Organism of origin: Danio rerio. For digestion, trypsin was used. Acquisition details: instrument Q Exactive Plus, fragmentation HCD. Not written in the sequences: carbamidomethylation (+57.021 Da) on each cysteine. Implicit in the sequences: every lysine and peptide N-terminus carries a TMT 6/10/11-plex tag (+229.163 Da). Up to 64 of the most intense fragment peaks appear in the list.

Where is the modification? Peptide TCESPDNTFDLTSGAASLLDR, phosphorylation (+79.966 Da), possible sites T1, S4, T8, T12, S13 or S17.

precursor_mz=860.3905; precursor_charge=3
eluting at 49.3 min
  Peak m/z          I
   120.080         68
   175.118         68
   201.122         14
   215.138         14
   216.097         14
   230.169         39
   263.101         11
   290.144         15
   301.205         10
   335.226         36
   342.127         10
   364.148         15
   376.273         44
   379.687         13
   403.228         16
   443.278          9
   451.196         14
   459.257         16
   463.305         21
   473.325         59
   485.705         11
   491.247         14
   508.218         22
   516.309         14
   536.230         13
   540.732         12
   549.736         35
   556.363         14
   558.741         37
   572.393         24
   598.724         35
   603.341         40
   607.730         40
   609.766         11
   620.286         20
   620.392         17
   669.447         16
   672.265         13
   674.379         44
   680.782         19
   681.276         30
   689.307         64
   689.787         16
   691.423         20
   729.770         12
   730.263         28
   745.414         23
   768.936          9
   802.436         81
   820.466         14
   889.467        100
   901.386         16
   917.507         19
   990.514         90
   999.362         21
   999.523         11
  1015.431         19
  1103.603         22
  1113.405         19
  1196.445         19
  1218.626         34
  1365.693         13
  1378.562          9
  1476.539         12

With the modification on S4 there is a fit to b2 at 491.247 and b3 at 620.286; with it on T1 there is not. It is S4, and not T8, that fits b6 at 999.362 and b7 at 1113.405. Ion(s) y10 at 990.514, y11 at 1103.603 and y12 at 1218.626: match for S4, no match for T12. Position of the modification: S4. Written out: TCES[Phospho]PDNTFDLTSGAASLLDR.

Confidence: very high
Labelled peaks: 889.467 [y9] | 990.514 [y10] | 802.436 [y8] | 175.118 [y1] | 120.080 [imm(F)] | 689.307 [b4-H3PO4] | 674.379 [y6] | 603.341 [y5] | 230.169 [cleaved tag] | 1218.626 [y12] | 745.414 [y7] | 1103.603 [y11] | 999.362 [b6] | 620.286 [b3] | 1113.405 [b7] | 1015.431 [b7-H3PO4] | 1196.445 [b8-H2O] | 901.386 [b6-H3PO4] | 403.228 [y3] | 364.148 [int. TFD] | 290.144 [y2] | 201.122 [int. SL] | 516.309 [y4] | 216.097 [int. NT] | 491.247 [b2] | 215.138 [int. LT] | 1365.693 [y13] | 1476.539 [b10] | 263.101 [int. FD] | 1378.562 [b10-H3PO4]